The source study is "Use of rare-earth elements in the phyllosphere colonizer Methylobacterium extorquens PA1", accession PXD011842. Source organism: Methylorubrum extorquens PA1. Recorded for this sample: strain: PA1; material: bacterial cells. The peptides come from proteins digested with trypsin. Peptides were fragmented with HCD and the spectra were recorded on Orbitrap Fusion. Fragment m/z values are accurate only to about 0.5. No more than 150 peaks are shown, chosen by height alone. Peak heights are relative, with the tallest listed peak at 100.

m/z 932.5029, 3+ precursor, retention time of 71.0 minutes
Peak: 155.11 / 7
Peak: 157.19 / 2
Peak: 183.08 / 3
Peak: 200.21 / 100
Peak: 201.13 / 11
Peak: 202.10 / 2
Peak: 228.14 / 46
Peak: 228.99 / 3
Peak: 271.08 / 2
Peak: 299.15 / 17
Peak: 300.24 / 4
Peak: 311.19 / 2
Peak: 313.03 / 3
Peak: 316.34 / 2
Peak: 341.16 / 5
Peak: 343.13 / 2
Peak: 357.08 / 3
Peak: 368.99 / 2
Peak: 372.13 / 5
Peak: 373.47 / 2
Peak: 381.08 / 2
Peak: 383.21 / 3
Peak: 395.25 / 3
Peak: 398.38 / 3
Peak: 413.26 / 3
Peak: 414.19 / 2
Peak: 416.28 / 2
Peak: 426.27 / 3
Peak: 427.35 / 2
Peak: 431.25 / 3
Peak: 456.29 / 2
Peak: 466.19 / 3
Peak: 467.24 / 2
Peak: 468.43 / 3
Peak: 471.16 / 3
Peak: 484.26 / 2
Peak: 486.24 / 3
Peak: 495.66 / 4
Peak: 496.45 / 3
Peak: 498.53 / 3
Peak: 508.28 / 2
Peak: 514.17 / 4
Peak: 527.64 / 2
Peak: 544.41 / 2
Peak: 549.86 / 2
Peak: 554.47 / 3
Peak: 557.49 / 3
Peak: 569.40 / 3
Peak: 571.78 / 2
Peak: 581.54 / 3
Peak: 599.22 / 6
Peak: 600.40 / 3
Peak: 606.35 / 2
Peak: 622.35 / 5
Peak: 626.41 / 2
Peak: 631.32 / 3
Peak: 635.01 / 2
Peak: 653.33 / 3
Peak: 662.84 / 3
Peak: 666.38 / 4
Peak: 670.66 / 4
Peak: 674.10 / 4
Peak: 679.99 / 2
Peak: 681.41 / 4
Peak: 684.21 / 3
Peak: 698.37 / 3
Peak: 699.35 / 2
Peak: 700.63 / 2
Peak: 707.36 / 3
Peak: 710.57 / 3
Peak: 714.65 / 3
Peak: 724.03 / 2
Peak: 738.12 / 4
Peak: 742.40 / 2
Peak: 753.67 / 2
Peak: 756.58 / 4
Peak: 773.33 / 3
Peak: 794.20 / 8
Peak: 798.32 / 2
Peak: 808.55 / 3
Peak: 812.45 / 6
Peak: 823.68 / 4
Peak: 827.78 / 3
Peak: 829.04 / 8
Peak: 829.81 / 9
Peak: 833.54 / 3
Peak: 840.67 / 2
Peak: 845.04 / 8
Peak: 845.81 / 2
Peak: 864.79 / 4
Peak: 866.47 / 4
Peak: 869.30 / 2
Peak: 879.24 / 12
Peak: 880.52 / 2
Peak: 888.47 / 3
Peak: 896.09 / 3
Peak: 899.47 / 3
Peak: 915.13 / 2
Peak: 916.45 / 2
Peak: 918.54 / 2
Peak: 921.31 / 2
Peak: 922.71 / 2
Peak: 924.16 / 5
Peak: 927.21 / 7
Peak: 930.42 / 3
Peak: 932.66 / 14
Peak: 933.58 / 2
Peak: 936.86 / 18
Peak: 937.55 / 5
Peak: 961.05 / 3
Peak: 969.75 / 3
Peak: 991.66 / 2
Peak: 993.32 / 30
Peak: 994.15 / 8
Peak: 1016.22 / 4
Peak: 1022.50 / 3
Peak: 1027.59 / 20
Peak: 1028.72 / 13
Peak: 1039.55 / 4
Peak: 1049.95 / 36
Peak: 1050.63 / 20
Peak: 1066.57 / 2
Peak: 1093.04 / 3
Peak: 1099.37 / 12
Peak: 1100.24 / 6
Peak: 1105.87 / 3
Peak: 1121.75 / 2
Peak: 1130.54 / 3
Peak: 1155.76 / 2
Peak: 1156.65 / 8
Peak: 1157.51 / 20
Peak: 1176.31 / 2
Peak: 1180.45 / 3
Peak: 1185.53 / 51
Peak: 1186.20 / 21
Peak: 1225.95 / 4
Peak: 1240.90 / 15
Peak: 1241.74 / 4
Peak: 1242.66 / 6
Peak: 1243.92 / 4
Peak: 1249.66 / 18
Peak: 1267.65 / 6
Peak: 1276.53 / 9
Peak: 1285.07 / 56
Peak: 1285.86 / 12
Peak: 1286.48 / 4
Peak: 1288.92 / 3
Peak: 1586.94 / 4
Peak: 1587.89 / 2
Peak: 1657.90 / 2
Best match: [+57.0215]-GIAQGDVILDVAGTSVSKPSEVQAQIR
Chance of being right: 60%
Annotation: a2 200.21, b2 228.14, b3 299.15, y3 416.28, b5 484.26, b6 599.22, b7 698.37, y16++ 829.81, y17++ 879.24, y8 930.42, y18++ 936.86, y19++ 993.32, y9 1027.59, y9 13C 1028.72, b10 1039.55, y20++ 1049.95, y21++ 1099.37, y22++ 1156.65, y23++ 1185.53, y11 1242.66, y24++ or b13-NH3 1249.66, y25-NH3++ 1276.53, y25++ 1285.07, y15 1586.94, y15 13C 1587.89, y16 1657.90